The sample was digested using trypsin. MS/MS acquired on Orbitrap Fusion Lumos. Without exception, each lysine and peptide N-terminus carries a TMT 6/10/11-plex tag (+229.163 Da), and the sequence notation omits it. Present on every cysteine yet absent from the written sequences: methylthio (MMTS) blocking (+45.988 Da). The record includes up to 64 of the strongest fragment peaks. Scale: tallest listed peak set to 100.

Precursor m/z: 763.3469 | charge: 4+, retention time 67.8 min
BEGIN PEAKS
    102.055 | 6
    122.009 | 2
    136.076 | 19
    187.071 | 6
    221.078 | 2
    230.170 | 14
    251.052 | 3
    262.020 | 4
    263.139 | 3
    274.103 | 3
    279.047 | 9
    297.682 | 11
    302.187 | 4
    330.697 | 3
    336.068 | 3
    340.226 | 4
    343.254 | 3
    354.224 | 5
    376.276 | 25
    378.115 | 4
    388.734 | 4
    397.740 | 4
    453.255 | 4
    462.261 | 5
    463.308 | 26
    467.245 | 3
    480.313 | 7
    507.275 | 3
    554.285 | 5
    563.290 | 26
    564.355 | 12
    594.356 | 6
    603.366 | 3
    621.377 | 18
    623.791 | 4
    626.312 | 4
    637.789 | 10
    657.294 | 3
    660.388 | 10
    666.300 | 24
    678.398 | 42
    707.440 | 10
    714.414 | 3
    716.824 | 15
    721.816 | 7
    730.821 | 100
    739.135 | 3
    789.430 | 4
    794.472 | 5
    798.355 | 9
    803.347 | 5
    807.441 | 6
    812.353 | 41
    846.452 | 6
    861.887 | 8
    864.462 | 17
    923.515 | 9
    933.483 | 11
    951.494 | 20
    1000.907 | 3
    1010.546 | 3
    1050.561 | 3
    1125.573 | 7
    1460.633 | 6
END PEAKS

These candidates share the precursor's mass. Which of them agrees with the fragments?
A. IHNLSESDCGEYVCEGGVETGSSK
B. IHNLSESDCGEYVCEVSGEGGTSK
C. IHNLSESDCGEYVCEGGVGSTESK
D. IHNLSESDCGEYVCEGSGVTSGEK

B. Totals of matched b and y ions: 23 for A, 29 for B, 23 for C and 22 for D.

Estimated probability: 99%
Labelled peaks:
immonium E: 102.055
immonium Y: 136.076
int GE: 187.071
tag ion: 230.170
int CE-CO: 251.052
int YV: 263.139
int SGE: 274.103
int CE: 279.047
b3++: 297.682
y4-H2O++: 302.187
y5-H2O++: 330.697
int CGE: 336.068
b1: 343.254
b4++: 354.224
y1: 376.276
int VCE: 378.115
b5-H2O++: 388.734
b5++: 397.740
b6-H2O++: 453.255
b6++: 462.261
y2: 463.308
y8-H2O++: 467.245
b2: 480.313
b8-H2O++: 554.285
b8++: 563.290
y3: 564.355
b3: 594.356
y4-H2O: 603.366
y4: 621.377
b9++: 637.789
b10-H2O++: 657.294
y5-H2O: 660.388
b10++: 666.300
y5: 678.398
b4: 707.440
b11-H2O++: 721.816
b11++: 730.821
y6-H2O: 789.430
b5: 794.472
b12-H2O++: 803.347
y6: 807.441
b12++: 812.353
y7-H2O: 846.452
b13++: 861.887
y7: 864.462
b6: 923.515
y8-H2O: 933.483
y8: 951.494
b15++: 1000.907
b7: 1010.546
y9: 1050.561
b8: 1125.573
b11: 1460.633